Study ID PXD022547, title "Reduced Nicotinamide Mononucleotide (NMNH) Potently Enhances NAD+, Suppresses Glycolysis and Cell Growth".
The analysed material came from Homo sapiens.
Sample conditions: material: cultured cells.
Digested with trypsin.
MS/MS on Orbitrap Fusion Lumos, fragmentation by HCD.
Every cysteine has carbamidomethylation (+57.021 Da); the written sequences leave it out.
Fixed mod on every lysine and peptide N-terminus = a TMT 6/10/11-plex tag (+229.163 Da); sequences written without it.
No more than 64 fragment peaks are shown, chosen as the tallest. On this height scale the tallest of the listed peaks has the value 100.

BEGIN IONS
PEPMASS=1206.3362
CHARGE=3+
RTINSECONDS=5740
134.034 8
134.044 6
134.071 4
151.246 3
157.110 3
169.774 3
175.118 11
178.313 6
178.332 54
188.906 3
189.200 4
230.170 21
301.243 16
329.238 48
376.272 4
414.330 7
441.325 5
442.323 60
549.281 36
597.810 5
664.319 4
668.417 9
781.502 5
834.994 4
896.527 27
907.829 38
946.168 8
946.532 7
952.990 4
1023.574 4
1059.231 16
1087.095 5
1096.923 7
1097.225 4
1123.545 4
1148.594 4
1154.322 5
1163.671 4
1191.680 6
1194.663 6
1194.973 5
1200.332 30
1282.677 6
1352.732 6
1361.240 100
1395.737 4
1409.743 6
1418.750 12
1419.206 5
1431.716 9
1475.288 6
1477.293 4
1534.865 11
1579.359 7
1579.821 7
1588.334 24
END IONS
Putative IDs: {"VIPELN(deam)GKLTGMAFRVPTANVSVVDLTCR": "90%"}
PTMs: deamidation on N6; Molecular formula: C154[13C]8H272N40[15N]2O46S2; Matched intensity: 66%; Backbone bonds with an ion: 8 of 28; Observed mass: 3615.987 Da
What each peak is: 175.118: y1, 230.170: cleaved tag, 301.243: a1, 329.238: b1, 414.330: a2, 442.323: b2, 549.281: y4, 668.417: b4, 781.502: b5, 896.527: b6, 1059.231: y27 3+, 1096.923: y28 3+, 1200.332: p-H2O 3+, 1352.732: y23-NH3 2+, 1361.240: y23 2+, 1409.743: y24-H2O 2+, 1418.750: y24 2+, 1431.716: y13, 1475.288: y25 2+, 1534.865: b25 2+, 1579.821: y27-NH3 2+, 1588.334: y27 2+